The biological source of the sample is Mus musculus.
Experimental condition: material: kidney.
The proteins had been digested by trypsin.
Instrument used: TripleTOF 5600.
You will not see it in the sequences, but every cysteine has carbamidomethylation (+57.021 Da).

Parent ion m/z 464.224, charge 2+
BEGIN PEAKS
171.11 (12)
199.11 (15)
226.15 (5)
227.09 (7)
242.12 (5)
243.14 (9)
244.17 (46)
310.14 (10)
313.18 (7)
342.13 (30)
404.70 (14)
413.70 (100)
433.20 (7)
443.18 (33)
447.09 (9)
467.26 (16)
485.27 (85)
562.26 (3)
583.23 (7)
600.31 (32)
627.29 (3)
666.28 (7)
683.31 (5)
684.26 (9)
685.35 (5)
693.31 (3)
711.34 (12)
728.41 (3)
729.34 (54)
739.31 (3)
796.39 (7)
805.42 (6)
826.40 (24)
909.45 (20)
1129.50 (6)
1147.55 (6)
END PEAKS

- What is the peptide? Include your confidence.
  TPEDPGSPK (0.99)

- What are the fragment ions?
  199.11 = b2, 243.14 = y5²⁺, 244.17 = y2, 310.14 = b3-H2O, 342.13 = int PED, 413.70 = y8²⁺, 443.18 = b4, 467.26 = y5-H2O, 485.27 = y5, 666.28 = b7-H2O, 711.34 = y7-H2O, 729.34 = y7, 826.40 = y8